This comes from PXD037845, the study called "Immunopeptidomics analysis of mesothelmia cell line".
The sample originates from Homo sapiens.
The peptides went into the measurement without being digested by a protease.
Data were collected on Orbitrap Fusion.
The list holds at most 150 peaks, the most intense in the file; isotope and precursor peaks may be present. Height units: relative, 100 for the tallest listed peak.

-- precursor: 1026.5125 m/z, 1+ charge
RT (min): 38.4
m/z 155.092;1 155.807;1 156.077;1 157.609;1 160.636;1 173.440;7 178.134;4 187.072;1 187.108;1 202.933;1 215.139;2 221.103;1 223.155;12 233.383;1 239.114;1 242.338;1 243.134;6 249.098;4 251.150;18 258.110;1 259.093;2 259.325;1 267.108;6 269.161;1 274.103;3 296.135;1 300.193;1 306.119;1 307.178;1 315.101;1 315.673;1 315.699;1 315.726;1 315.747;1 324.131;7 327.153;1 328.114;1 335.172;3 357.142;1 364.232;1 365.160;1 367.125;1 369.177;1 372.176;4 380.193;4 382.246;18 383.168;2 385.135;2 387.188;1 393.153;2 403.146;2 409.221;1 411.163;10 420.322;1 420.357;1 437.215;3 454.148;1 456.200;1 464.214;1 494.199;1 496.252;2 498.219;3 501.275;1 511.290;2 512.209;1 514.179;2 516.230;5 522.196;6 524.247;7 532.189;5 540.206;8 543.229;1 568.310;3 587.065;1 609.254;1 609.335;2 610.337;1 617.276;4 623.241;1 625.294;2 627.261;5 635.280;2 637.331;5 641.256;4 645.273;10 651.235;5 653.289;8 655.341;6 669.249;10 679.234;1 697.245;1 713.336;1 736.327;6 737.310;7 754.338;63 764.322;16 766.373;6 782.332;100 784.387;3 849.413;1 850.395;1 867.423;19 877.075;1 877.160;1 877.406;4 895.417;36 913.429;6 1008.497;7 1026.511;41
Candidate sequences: {"IEESGEHII": "secure"}
Mods: none; Calculated monoisotopic mass: 1025.5029 Da; Explained intensity: 76%; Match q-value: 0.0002; Protein: Elongation factor 2 (EEF2, P13639); Location: 538-546; Order not shown by the fragments: none
Fragment matches:
b7	782.332
a7	754.338
p	1026.511
b8	895.417
a8	867.423
y3	382.246
internal HI	251.150
b7-H2O	764.322
internal HI-CO	223.155
internal SGEH	411.163
b6	645.273
internal GEH	324.131
p-H2O	1008.497
internal EH	267.108
b2	243.134
y6	655.341
y7-H2O	766.373
y8	913.429
y6-H2O	637.331
b5	516.230
b6-H2O	627.261
b8-H2O	877.406
a6	617.276
internal EHI	380.193
b3	372.176
internal EH-H2O	249.098
y7	784.387
b5-H2O	498.219
internal GEHI	437.215
internal ESG	274.103
y5	568.310
y4	511.290
internal EESG	403.146
a2	215.139
internal EE	259.093
internal GE	187.072
y3-H2O	364.232
internal GEH-H2O	306.119
internal EH-CO	239.114